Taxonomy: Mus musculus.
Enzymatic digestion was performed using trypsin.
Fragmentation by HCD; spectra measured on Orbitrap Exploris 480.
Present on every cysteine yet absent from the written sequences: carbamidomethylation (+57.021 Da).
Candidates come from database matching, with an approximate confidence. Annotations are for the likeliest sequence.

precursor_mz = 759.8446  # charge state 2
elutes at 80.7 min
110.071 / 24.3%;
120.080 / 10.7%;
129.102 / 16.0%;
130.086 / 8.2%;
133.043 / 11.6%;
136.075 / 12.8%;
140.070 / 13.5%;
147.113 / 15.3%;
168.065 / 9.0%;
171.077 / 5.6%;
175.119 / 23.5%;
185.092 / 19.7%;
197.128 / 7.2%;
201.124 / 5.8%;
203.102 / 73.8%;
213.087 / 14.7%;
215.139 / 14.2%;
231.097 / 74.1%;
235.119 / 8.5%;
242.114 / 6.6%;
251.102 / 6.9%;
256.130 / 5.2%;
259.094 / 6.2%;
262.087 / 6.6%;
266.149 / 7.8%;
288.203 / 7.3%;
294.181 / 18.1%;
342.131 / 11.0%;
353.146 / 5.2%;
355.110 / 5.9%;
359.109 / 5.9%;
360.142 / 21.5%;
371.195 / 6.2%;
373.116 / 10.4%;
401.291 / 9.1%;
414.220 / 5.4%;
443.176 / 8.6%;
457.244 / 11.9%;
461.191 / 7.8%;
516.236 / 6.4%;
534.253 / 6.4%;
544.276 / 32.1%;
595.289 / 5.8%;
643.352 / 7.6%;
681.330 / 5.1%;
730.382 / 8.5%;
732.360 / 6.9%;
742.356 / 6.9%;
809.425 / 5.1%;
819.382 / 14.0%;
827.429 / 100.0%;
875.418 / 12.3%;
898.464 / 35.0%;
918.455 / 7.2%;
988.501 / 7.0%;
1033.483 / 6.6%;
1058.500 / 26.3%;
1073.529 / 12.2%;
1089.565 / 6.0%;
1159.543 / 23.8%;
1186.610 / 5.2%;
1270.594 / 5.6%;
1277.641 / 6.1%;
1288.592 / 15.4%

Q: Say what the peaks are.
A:
immonium F: 120.080
y_1-H2O: 129.102
y_1-NH3: 130.086
immonium C(cam): 133.043
immonium Y: 136.075
y_1: 147.113
PS internal: 185.092
a_2: 203.102
b_2-H2O: 213.087
b_2: 231.097
SY internal: 251.102
APS internal: 256.130
EE internal: 259.094
TC internal: 262.087
y_2: 294.181
b_3-H2O: 342.131
b_3: 360.142
PSVS internal: 371.195
y_7++: 414.220
b_4-H2O: 443.176
y_3: 457.244
b_4: 461.191
PSVSY internal: 534.253
y_4: 544.276
y_5: 643.352
y_6: 730.382
y_7-H2O: 809.425
y_7: 827.429
y_8: 898.464
y_9: 1058.500
y_10: 1159.543
y_11-H2O: 1270.594
y_11: 1288.592

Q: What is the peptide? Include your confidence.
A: TEETCAPSVSYFK (confidence 99%)

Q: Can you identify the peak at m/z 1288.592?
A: Ion: y_11. m/z: 1288.592. Corresponds to the last 11 residues (ETCAPSVSYFK), charge 1+.

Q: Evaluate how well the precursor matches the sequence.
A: Using the theoretical m/z of 759.8427, one obtains an error of +2.5 ppm.